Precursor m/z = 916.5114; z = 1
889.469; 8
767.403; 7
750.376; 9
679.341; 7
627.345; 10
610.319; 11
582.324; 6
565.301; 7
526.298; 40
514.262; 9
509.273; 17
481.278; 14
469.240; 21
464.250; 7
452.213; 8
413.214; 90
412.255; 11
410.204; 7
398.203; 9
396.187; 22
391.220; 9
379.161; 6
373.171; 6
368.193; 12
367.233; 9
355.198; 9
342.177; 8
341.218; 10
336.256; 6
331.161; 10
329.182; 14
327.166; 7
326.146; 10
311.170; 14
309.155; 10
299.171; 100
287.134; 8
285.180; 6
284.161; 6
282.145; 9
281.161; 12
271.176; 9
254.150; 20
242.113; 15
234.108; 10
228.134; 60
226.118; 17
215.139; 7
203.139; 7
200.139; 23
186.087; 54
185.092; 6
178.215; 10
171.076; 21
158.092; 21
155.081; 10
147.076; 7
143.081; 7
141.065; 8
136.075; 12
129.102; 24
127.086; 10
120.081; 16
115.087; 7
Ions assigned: 203.14 y(2) +AL, 391.22 y(4) +TS, 186.09 b(2) +NA, 299.17 b(3) +I, 413.21 b(4) +N, 526.30 b(5) +I, 627.35 b(6) +T, 396.19 b(4)-NH3, 509.27 b(5)-NH3, 610.32 b(6)-NH3, 767.40 b(8)-H2O, 158.09 a(2), 271.18 a(3), 200.14 IN-CO internal, 215.14 IT internal, 228.13 IN internal, 311.17 NIT-H2O internal, 329.18 NIT internal, 341.22 INI internal, 412.26 AINI internal
Peptide call: NAINITSAL
P(correct): 0.99
Calculated mass: 915.5025 Da
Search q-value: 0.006
Protein's organism: Homo sapiens
Measured neutral mass: 915.504 Da

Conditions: The material is from Homo sapiens. Conditions of this sample: extract: HLA-I bound peptides (immunoprecipitation). A protease was not used on the sample before the peptides were measured. Peptides were fragmented with HCD and the spectra were recorded on Orbitrap Fusion Lumos.